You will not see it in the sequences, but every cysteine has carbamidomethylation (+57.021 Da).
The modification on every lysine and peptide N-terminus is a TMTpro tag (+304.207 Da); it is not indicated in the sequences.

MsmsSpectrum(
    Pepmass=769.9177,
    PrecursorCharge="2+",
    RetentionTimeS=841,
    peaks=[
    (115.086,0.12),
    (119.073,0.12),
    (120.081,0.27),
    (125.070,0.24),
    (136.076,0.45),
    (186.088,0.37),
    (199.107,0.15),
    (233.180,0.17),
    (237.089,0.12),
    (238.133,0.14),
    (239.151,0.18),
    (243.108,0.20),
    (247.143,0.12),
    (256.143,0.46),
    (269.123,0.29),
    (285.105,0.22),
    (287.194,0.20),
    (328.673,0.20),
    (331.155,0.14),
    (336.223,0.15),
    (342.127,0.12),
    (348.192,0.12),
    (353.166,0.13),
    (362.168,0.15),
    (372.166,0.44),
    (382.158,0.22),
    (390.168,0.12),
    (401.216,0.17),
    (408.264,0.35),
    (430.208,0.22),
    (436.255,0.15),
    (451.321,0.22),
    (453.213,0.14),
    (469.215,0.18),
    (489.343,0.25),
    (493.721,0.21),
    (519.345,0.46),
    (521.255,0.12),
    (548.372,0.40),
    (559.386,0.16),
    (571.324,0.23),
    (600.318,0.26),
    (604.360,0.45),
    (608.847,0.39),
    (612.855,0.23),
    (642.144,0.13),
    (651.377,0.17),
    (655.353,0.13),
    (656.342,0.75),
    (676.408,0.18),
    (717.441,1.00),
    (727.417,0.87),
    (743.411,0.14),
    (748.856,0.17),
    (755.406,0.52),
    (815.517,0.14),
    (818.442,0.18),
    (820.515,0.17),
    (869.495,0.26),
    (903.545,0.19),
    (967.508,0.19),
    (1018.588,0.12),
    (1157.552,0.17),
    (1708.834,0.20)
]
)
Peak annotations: 521.255 [y4], 489.343 [b2 +AL], 604.360 [b3 +D], 717.441 [b4 +L], 903.545 [b6 +VS], 1018.588 [b7 +D], 136.076 [imm Y]
Putative IDs: {"ALDLVSDPEYI": "95%"}
Mods: only the fixed ones
Monoisotopic mass: 1537.8200 Da
Backbone bonds with an ion: 5 of 10
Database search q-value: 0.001
Protein match: Ubiquitin carboxyl-terminal hydrolase MINDY-3 (MINDY3, Q9H8M7)
Cleavage: one end was not made by the enzyme
Stretches of unproven order: A1-L2, V5-S6, P8-I11

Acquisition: The biological material was derived from Homo sapiens. The sample: run type: fraction series; material: spinal cord tissue; extract: high-pH reversed-phase peptide fraction; fraction: 55. Protease used: trypsin. Instrument = Orbitrap Astral; fragmentation = HCD.